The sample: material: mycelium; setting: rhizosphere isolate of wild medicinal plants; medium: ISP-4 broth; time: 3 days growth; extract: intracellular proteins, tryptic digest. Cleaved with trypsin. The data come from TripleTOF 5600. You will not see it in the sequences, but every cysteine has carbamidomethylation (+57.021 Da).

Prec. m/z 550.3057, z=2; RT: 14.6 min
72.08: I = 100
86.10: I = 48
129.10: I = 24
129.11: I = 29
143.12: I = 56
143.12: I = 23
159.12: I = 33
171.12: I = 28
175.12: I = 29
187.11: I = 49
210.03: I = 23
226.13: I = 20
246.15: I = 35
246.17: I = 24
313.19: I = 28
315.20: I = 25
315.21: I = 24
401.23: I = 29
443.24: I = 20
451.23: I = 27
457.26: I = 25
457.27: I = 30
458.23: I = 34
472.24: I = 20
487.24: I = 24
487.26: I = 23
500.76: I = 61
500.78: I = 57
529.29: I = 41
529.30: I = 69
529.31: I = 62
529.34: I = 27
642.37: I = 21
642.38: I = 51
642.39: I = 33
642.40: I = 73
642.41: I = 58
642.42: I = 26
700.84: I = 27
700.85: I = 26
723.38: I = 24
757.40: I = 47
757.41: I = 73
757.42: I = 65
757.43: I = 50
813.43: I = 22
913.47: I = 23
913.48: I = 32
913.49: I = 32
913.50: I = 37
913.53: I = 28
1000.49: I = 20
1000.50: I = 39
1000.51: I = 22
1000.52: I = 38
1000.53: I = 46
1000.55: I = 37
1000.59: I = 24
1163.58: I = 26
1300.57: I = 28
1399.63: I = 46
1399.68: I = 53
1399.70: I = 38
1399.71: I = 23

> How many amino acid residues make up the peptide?
10 amino acid residues.

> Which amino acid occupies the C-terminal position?
The residue is lysine (K).

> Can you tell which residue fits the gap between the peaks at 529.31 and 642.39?
Observed 113.08, residue mass 113.08, matched to leucine or isoleucine (L/I).

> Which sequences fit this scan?
VSGVDIPREK (99%)

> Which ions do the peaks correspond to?
72.08  Imm-V
86.10  Imm-L/I
187.11  b2
313.19  y5-NH3++
457.26  y8++
458.23  b5
500.78  y9++
529.31  y4
642.39  y5
757.42  y6
913.50  y8
1000.55  y9

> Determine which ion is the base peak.
The peak at m/z 72.08 comes from Imm-V, that is, the immonium ion of valine.

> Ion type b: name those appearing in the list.
b2 and b5.

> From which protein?
Small ribosomal subunit protein uS13 (rpsM, A0ABM9GRA0), residues 4 to 13.